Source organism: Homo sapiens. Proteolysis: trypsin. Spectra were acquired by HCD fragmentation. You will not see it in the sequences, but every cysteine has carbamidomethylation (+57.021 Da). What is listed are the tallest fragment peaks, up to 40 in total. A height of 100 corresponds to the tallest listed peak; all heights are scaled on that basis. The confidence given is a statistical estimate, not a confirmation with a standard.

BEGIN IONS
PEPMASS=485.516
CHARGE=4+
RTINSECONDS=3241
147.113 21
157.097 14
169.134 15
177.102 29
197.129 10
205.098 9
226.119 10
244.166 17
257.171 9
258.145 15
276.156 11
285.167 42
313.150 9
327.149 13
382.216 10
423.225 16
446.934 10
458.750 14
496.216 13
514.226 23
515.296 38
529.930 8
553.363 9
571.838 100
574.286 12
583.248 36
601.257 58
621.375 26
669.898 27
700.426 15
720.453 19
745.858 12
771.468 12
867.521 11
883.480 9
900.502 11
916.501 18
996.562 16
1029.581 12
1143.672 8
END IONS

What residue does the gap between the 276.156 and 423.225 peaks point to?
The gap is 147.069, which matches phenylalanine (F), residue mass 147.068.

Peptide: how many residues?
The peptide has 17 residues.

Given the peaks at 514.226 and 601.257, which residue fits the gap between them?
A gap of 87.031 fits serine (S), residue mass 87.032.

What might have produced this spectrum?
1. SPQSNSPVLLSRLHFEK, probability 99%

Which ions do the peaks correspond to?
571.838 y9++, 601.257 b6, 515.296 y8++, 583.248 b6-H2O, 669.898 y11++, 621.375 y10++, 514.226 b5, 147.113 y1, 916.501 y7, 423.225 y3, 169.134 int PV-CO, 258.145 y2-H2O, 458.750 y7++, 157.097 a2, 496.216 b5-H2O, 1029.581 y8, 276.156 y2, 197.129 int PV, 226.119 int PQ, 446.934 y11+++, 313.150 b3

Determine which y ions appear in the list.
y1, y2, y3, y7, y8, y9, y10 and y11.

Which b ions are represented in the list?
b3, b5 and b6.